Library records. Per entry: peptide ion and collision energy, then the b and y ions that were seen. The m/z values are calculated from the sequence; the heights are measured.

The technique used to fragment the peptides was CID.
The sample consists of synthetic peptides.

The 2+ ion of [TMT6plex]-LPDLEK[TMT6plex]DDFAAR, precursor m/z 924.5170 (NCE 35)
317.193 1 y3
343.254 39 b1
440.307 3 b2
464.262 87 y4
526.290 6 y7²⁺
555.334 61 b3
577.863 2 b6²⁺
579.289 73 y5
590.812 2 y8²⁺
635.376 9 b7²⁺
647.354 68 y9²⁺
668.418 4 b4
692.890 16 b8²⁺
694.315 8 y6
753.393 92 y11²⁺
766.424 3 b9²⁺
797.461 17 b5
801.943 12 b10²⁺
837.461 24 b11²⁺
1051.573 24 y7
1154.719 6 b6
1180.616 6 y8
1269.745 77 b7
1293.700 73 y9
1384.772 78 b8
1408.727 3 y10
1505.780 100 y11
1531.841 3 b9
1602.878 3 b10
1673.915 11 b11

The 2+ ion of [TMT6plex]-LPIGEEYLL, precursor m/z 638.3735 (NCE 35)
245.186 11 y2
343.254 20 b1
408.249 4 y3
537.292 7 y4
553.391 9 b3
610.413 100 b4
723.356 4 y6
739.455 9 b5
868.498 27 b6
933.493 22 y8
1031.561 80 b7
1144.645 4 b8

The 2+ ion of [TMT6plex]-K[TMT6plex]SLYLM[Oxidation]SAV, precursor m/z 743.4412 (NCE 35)
423.191 1 y4
475.807 14 b4²⁺
532.349 38 b5²⁺
536.275 2 y5
587.428 6 b1
605.867 52 b6²⁺
649.383 58 b7²⁺
674.460 2 b2
684.902 100 b8²⁺
699.338 2 y6
787.544 6 b3
950.608 11 b4
1063.692 13 b5
1210.727 2 b6

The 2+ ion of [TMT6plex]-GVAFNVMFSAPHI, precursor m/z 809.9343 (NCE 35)
269.161 10 y2
287.192 2 b1
366.214 51 y3
386.260 8 b2
401.699 1 y7²⁺
437.251 7 y4
451.234 2 y8²⁺
457.297 6 b3
524.283 6 y5
581.789 21 y10²⁺
604.366 9 b4
617.308 1 y11²⁺
666.842 3 y12²⁺
671.351 12 y6
718.409 18 b5
744.387 92 b12²⁺
802.392 8 y7
817.477 19 b6
901.460 3 y8
948.517 28 b7
1015.503 4 y9
1095.586 17 b8
1162.571 3 y10
1182.618 30 b9
1233.609 3 y11
1253.655 100 b10

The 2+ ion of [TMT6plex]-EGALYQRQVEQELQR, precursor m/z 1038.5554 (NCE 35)
359.213 3 b1
416.262 10 y3
487.271 8 b3
545.304 3 y4
588.322 1 b8²⁺
600.355 7 b4
637.856 1 b9²⁺
657.350 3 y10²⁺
673.363 21 y5
702.378 3 b10²⁺
738.881 1 y11²⁺
763.419 5 b5
766.407 3 b11²⁺
795.423 3 y12²⁺
802.405 4 y6
830.942 26 y13²⁺
859.453 100 y14²⁺
887.470 15 b13²⁺
891.477 8 b6
901.474 4 y7
951.500 23 b14²⁺
1029.532 23 y8
1047.578 3 b7
1175.637 4 b8
1185.633 1 y9
1274.705 3 b9
1403.748 29 b10
1531.807 3 b11
1660.877 12 y13
1717.898 3 y14
1773.933 3 b13
1901.992 15 b14

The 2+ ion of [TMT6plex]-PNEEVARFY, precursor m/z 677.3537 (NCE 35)
327.223 3 b1
329.150 14 y2
392.703 3 y6²⁺
441.266 9 b2
457.224 4 y7²⁺
485.251 7 y3
513.282 100 b7²⁺
514.246 51 y8²⁺
556.288 10 y4
570.308 41 b3
586.817 52 b8²⁺
655.356 72 y5
699.351 57 b4
784.399 34 y6
798.419 44 b5
869.457 27 b6
913.441 9 y7
1025.558 2 b7
1027.484 5 y8

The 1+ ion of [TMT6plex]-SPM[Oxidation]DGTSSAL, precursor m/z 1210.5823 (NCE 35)
561.290 2 b3
676.317 100 b4
733.339 2 b5
834.386 7 b6
894.387 43 y9
921.419 8 b7
1008.451 11 b8
1079.488 27 b9

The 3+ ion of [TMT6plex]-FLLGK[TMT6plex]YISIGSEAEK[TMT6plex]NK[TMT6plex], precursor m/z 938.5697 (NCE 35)
376.276 33 y1
377.239 16 b1
424.292 3 y3²⁺
488.813 2 y4²⁺
490.319 12 y2
509.347 3 b5²⁺
524.332 6 y5²⁺
588.853 8 y6²⁺
590.878 8 b6²⁺
603.407 11 b3
632.369 4 y7²⁺
647.420 10 b7²⁺
660.428 6 b4
690.936 21 b8²⁺
717.422 8 y9²⁺
747.478 8 b9²⁺
760.938 9 y10²⁺
775.989 17 b10²⁺
817.480 9 y11²⁺
819.505 11 b11²⁺
847.577 10 y3
899.012 18 y12²⁺
919.545 100 b13²⁺
976.619 8 y4
984.066 11 b14²⁺
1017.686 8 b5
1047.656 9 y5
1077.641 8 y13²⁺
1106.151 19 y14²⁺
1162.695 24 y15²⁺
1176.699 7 y6
1180.749 8 b6
1219.235 33 y16²⁺
1219.717 54 b16²⁺
1263.731 6 y7
1293.833 19 b7
1320.752 29 y8
1380.865 3 b8
1433.836 2 y9
1493.950 2 b9
1520.868 6 y10
1550.971 2 b10
1767.046 1 b12
1967.125 1 b14

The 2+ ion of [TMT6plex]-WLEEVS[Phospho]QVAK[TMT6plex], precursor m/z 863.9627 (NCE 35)
376.276 100 y1
416.250 29 b1
447.313 50 y2
470.757 8 y6²⁺
529.334 42 b2
546.381 21 y3
656.342 12 y9²⁺
658.376 79 b3
674.440 63 y4
787.419 83 b4
841.438 67 y5
886.487 42 b5
940.507 12 y6
1181.544 8 b7
1198.592 8 y8
1280.613 21 b8
1311.676 12 y9
1351.650 33 b9

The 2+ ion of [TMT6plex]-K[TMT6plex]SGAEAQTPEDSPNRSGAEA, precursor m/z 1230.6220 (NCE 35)
587.428 5 b1
674.460 3 b2
731.482 2 b3
801.385 5 y8
802.519 6 b4
878.960 1 b13²⁺
888.417 100 y9
931.561 13 b5
1002.598 6 b6
1003.444 10 y10
1014.032 4 b15²⁺
1057.548 3 b16²⁺
1086.058 7 b17²⁺
1121.577 5 b18²⁺
1130.657 12 b7
1132.487 5 y11
1186.098 21 b19²⁺
1231.705 3 b8
1330.587 3 y13
1457.800 6 b10
1458.646 5 y14
1529.683 10 y15
1572.827 61 b11
1658.725 1 y16
1659.859 2 b12
1729.762 1 y17
1873.816 7 y19